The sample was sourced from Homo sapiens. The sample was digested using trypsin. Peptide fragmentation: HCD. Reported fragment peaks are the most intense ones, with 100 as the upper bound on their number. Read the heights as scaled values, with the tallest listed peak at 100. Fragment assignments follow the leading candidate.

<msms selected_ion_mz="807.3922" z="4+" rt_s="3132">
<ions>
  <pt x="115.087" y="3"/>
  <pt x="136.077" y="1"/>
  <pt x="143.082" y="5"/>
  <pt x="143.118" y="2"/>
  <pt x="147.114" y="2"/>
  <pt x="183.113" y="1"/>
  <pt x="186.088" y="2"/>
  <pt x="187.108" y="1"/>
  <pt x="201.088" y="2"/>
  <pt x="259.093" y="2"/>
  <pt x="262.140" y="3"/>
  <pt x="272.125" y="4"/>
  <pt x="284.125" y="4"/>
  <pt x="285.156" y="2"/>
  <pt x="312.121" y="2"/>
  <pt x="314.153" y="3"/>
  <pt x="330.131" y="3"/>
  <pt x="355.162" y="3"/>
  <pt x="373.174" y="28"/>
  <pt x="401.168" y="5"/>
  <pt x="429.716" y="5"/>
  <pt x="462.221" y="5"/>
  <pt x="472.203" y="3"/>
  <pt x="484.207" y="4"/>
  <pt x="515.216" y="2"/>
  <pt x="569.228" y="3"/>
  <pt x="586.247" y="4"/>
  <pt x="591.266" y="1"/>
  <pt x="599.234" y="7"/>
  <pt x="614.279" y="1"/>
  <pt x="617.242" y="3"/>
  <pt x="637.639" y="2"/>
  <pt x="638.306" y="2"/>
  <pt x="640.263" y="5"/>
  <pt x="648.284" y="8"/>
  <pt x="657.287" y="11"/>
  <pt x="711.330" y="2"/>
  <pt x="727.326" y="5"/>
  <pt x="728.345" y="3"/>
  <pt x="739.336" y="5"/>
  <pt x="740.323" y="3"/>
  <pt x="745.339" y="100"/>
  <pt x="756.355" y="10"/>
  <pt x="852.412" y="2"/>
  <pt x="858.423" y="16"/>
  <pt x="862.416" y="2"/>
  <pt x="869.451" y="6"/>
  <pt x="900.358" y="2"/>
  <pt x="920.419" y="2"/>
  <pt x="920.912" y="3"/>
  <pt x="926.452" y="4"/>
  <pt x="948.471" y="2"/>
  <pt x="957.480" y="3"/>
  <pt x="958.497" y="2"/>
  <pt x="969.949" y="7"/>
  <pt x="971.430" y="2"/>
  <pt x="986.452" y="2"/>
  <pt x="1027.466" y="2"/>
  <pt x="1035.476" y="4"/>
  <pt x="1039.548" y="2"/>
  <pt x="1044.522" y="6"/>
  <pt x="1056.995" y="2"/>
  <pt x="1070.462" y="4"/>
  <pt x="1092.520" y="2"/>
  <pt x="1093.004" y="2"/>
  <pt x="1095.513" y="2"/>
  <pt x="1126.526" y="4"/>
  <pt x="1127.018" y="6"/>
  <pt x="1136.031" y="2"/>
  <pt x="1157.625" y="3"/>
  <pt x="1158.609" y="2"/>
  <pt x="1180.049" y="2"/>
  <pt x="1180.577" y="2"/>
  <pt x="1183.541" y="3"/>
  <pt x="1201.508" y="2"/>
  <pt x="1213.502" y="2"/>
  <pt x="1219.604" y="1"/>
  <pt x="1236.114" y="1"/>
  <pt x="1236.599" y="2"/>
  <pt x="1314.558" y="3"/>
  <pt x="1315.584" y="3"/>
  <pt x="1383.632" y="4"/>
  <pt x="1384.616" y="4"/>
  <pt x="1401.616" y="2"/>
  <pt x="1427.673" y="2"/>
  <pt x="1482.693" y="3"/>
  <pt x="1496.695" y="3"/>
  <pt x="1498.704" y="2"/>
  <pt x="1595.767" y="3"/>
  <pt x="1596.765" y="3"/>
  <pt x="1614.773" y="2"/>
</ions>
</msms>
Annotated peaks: a2 (115.087), b2 (143.082), y1 (147.114), internal AN (186.088), internal SV (187.108), internal AE (201.088), internal EE (259.093), y2 (262.140), b3 (272.125), internal PGE (284.125), internal NAV (285.156), internal AEE-H2O (312.121), internal AEE (330.131), internal PGEA (355.162), y7²⁺ (373.174), b4 (401.168), y8²⁺ (429.716), y4 (462.221), b5 (472.203), internal PGEAE (484.207), internal HM(ox)VM (515.216), b6-NH3 (569.228), b6 (586.247), y5 (591.266), internal PGEAED (599.234), b7-NH3 (640.263), y6 (648.284), b7 (657.287), y7-H2O (727.326), b8-NH3 (739.336), y7 (745.339), b8 (756.355), b9-NH3 (852.412), y8 (858.423), b9 (869.451), b18²⁺ (920.419), b10 (926.452), y9 (957.480), b19²⁺ (969.949), y18²⁺ (986.452), b20²⁺ (1035.476), b11 (1039.548), y10 (1044.522), b22-H2O²⁺ (1126.526), b22-NH3²⁺ (1127.018), y11 (1157.625), y23²⁺ (1236.114)
Potential peptides: {"AAEEANAVLGLDTQGDHM(ox)VMLSVIPGEAEDK": "95%"}
Modified residues: oxidation on M18
Elemental formula: C135H220N36O51S2
Error: +7.0 ppm
Explained intensity: 76%
From protein: Thioredoxin domain-containing protein 15 (TXNDC15, Q96J42)
Position in protein: 74-104
Organism: Homo sapiens